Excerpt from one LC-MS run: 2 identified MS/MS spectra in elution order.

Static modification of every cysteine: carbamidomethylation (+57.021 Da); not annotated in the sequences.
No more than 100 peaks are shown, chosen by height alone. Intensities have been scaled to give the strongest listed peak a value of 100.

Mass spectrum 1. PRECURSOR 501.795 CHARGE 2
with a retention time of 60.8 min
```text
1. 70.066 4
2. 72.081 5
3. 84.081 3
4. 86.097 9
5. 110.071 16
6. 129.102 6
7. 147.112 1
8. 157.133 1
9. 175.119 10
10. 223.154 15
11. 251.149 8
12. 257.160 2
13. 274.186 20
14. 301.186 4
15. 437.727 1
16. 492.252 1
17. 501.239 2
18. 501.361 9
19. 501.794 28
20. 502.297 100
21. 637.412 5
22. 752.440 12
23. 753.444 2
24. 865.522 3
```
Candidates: {"HIDHLVLR": 0.85, "HIDHIVLR": 0.05}
Chemical formula: C45H75N15O11
Matched intensity: 43%
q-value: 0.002
Protein match: Ring-cleaving dioxygenase (PP_2568, Q88JS9)
Residues: 8-15
Ions assigned (best match): 72.081 imm. V, 86.097 imm. L/I, 110.071 imm. H, 175.119 y1+, 223.154 a2+, 251.149 b2+, 501.794 parent++, 637.412 y5+, 752.440 y6+, 753.444 y6+ isotope, 865.522 y7+

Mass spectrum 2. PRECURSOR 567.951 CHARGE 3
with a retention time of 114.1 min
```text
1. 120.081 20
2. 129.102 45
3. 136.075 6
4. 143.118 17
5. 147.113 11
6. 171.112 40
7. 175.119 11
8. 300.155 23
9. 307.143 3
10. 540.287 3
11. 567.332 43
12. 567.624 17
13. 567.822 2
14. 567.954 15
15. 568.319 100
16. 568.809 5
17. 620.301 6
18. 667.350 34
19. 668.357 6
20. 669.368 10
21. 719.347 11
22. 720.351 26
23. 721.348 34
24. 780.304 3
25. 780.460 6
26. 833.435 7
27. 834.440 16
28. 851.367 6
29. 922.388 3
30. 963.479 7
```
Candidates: {"NRPAEVLAACAELCK": 0.90}
Chemical formula: C70H120N22O23S2
Matched intensity: 28%
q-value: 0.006
Protein match: Response regulator/TPR domain protein (PP_0768, Q88PT0)
Residues: 144-158
Ions assigned: 129.102 y1-H2O+, 147.113 y1+, 300.155 internal AEV, 307.143 y2+, 620.301 y5+, 667.350 b6+, 668.357 b6+ isotope, 834.440 b8-NH3+, 851.367 y7+

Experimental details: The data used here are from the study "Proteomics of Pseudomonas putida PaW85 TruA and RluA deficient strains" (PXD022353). Sample: Pseudomonas putida KT2440. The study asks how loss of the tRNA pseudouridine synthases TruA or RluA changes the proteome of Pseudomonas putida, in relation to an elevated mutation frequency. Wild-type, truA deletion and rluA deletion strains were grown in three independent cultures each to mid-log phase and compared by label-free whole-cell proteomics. Recorded for this sample: strain: PaW85 (KT2440 isogenic); material: whole cells; genotype: rluA deletion; medium: M9 glucose + casamino acids; time: mid-log phase. Proteolysis was carried out with trypsin. Spectra were acquired on LTQ Orbitrap XL.